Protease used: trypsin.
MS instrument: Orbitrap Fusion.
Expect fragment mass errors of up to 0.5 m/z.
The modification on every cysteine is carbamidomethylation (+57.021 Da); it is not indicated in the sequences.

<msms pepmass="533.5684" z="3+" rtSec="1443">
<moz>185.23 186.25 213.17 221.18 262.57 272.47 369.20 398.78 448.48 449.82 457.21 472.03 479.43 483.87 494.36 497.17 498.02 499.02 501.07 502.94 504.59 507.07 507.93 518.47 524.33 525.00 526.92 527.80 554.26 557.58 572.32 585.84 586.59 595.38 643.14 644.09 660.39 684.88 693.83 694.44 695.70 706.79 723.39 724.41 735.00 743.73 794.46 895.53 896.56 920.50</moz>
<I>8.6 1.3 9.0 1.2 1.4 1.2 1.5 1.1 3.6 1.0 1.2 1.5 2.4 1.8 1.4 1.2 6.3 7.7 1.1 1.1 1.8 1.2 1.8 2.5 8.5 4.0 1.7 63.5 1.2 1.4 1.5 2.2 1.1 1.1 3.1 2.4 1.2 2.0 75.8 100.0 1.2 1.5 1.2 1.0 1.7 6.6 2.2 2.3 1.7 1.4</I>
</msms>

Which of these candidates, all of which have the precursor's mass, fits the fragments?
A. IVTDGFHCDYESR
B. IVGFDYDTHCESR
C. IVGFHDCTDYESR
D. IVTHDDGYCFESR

Best fit: A
Looking at matched b and y ions, we get 9 for A, 6 for B, 5 for C and 6 for D.

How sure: 99%
Fragment annotation: 185.23 a2, 213.17 b2, 527.80 p-H2O³⁺, 585.84 y9²⁺, 643.14 y10²⁺, 684.88 y11-H2O²⁺, 693.83 y11²⁺, 743.73 y12²⁺